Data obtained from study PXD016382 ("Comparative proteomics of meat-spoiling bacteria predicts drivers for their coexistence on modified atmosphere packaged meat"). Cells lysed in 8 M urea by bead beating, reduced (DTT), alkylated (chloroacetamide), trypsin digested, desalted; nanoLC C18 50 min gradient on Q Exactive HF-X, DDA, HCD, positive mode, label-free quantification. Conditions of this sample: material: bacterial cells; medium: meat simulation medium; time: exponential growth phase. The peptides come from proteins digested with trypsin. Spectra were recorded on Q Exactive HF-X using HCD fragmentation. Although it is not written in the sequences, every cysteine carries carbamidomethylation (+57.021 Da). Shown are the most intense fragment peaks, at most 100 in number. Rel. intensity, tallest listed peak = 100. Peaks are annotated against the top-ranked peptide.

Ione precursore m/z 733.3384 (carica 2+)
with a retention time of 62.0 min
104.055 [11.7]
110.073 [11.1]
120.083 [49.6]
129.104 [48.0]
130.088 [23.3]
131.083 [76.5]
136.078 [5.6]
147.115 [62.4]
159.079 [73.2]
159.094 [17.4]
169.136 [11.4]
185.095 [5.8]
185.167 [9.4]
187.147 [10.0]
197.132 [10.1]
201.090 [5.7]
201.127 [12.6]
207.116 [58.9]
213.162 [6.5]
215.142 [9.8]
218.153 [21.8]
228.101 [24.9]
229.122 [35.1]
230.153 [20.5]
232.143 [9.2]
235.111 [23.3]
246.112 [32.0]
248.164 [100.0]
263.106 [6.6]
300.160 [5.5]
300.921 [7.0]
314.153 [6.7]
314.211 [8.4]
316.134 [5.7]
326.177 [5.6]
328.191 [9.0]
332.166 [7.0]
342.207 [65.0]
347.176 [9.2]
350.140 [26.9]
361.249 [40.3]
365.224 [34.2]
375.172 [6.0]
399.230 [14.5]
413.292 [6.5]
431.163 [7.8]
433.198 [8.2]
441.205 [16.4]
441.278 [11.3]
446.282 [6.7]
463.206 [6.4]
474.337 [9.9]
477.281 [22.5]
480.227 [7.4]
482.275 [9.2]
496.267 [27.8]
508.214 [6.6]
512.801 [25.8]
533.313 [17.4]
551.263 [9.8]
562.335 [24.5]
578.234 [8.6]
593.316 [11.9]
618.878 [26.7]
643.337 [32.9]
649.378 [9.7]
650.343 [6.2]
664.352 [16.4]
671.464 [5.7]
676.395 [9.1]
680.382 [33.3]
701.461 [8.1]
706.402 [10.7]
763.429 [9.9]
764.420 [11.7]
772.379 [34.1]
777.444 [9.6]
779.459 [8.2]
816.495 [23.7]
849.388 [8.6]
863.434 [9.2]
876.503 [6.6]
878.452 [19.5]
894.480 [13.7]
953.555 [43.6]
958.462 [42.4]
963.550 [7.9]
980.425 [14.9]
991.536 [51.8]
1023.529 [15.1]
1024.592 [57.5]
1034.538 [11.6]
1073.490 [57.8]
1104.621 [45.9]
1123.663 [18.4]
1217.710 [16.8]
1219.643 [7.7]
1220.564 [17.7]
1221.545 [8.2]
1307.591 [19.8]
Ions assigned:
- 104.055: imm M
- 120.083: imm F
- 129.104: y1-H2O
- 130.088: y1-NH3
- 131.083: a2
- 147.115: y1
- 159.079: b2
- 159.094: imm W
- 201.127: y2-NH3
- 218.153: y2
- 228.101: b3-H2O
- 246.112: b3
- 350.140: internal-SFD
- 365.224: y3
- 375.172: b4-H2O
- 431.163: internal-DWE
- 463.206: internal-WEF
- 496.267: y4
- 508.214: b5
- 578.234: internal-FDWE
- 643.337: y5
- 772.379: y6
- 958.462: y7
- 1073.490: y8
- 1220.564: y9
- 1307.591: y10
Top candidate: SASFDWEFMFAK
Chance of being right: 0.99
Lower-ranked matches: none close
Modifications: none | Calculated monoisotopic mass: 1464.6384 Da | Mass error: +16.3 ppm | Bond coverage: 10 of 11 | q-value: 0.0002 | Stretches of unproven order: S1-A2